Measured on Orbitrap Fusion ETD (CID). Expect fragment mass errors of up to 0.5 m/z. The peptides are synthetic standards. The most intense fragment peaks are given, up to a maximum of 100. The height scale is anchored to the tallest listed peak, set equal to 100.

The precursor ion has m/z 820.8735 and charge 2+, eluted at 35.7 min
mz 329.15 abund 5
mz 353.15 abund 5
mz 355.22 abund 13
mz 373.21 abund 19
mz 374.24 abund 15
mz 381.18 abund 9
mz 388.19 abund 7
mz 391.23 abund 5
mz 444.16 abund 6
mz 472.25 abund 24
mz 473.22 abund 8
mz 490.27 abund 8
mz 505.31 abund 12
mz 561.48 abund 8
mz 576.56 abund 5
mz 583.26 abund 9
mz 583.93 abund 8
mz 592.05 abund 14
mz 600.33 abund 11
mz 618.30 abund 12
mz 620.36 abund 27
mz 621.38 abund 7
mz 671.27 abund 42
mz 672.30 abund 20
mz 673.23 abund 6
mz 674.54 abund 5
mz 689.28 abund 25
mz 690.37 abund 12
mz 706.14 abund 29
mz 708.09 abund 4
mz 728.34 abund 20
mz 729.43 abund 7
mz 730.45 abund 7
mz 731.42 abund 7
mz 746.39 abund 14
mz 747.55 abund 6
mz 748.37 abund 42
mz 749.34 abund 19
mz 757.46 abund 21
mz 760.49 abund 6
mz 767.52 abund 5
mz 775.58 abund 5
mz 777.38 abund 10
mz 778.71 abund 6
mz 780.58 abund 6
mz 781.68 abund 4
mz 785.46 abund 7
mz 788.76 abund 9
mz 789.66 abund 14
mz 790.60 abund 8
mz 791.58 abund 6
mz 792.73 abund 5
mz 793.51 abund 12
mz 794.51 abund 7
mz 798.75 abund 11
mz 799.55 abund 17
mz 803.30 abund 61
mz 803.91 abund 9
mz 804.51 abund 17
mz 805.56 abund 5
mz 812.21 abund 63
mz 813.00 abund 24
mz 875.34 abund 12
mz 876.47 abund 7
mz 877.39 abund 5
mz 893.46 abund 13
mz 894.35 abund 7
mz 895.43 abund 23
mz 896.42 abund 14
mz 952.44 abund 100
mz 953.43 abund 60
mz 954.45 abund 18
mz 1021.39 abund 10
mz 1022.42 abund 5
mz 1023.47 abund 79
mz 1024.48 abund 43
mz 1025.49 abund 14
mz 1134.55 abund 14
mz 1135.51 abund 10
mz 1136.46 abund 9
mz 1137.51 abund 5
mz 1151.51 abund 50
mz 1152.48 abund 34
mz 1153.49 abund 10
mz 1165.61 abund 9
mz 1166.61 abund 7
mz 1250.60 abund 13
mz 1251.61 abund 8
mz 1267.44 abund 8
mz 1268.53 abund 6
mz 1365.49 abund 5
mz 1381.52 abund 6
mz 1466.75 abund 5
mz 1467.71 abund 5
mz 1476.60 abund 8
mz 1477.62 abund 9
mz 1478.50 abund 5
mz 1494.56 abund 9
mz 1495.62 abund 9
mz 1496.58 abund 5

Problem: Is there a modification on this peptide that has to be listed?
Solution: Affirmative: carbamidomethylation on C3.

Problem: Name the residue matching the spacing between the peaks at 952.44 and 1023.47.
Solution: The residue mass of alanine (A) is 71.04, which matches the gap of 71.03.

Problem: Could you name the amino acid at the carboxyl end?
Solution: Lysine [K].

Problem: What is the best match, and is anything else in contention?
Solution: ETC[Carbamidomethyl]VQAGFQDMNIK, 99%

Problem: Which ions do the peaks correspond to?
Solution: 374.24: y3; 505.31: y4; 620.36: y5; 748.37: y6; 895.43: y7; 952.44: y8; 1023.47: y9; 1151.51: y10; 1250.60: y11; 391.23: b3; 490.27: b4; 618.30: b5; 689.28: b6; 746.39: b7; 893.46: b8; 1021.39: b9; 1267.44: b11; 1381.52: b12; 1494.56: b13; 1134.55: y10-17; 373.21: b3-18; 472.25: b4-18; 600.33: b5-18; 671.27: b6-18; 728.34: b7-18; 875.34: b8-18; 1476.60: b13-18; 1477.62: b13-17; 812.21: parent-18(2+); 473.22: b4-18+i; 621.38: y5+i; 690.37: b6+i; 747.55: b7+i; 749.34: y6+i; 894.35: b8+i; 896.42: y7+i; 953.43: y8+i; 1022.42: b9+i; 1024.48: y9+i; 1135.51: y10-17+i; 1152.48: y10+i; 1251.61: y11+i; 1268.53: b11+i; 1478.50: b13-17+i; 1495.62: b13+i

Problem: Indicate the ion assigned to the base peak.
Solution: The signal at m/z 952.44 is annotated y8: the last 8 residues (GFQDMNIK), charge 1+.

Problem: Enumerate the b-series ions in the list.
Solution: b3, b4, b5, b6, b7, b8, b9, b11, b12 and b13.